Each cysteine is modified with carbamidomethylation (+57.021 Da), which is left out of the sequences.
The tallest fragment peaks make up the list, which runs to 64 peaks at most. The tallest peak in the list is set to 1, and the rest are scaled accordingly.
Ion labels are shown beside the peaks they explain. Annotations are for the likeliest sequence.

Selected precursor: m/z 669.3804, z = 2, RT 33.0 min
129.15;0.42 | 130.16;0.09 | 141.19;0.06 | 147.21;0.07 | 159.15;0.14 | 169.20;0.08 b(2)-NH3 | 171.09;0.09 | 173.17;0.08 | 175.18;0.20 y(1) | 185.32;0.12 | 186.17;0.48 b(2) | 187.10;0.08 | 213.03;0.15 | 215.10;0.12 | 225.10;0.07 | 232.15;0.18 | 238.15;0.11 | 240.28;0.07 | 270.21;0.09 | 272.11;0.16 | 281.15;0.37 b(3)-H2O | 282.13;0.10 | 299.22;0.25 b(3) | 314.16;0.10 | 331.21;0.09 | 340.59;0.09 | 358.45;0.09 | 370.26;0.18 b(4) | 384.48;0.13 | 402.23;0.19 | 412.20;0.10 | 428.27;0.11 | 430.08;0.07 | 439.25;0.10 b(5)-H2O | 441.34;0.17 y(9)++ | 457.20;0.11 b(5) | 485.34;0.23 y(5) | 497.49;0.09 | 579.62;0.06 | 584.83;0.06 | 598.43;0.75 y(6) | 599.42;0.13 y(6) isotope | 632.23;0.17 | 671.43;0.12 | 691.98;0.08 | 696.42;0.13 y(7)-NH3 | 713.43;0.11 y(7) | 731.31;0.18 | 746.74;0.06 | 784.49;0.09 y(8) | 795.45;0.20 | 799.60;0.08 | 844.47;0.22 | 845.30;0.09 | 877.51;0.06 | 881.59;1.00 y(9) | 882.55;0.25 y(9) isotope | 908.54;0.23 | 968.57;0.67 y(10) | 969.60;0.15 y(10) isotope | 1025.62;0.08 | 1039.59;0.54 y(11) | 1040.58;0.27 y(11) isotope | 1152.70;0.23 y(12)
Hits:
1. GKLASPADLPAAAR, high
PTMs: none; Monoisotopic mass: 1336.7463 Da; Precursor mass error: -0.0 ppm; Taxon: Mycolicibacterium smegmatis; Neutral mass: 1336.746 Da; Residues the ladder does not order: G1-K2, P10-A13

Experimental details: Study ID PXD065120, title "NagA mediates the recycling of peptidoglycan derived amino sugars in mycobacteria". The sample was obtained from Mycolicibacterium smegmatis. Recorded for this sample: material: whole cells; medium: Middlebrook 7H9; time: mid-exponential phase (OD600 0.8); genotype: wild type. Digested with trypsin. These spectra were measured on Orbitrap Fusion. The fragment scans are low resolution (about ±0.5 m/z).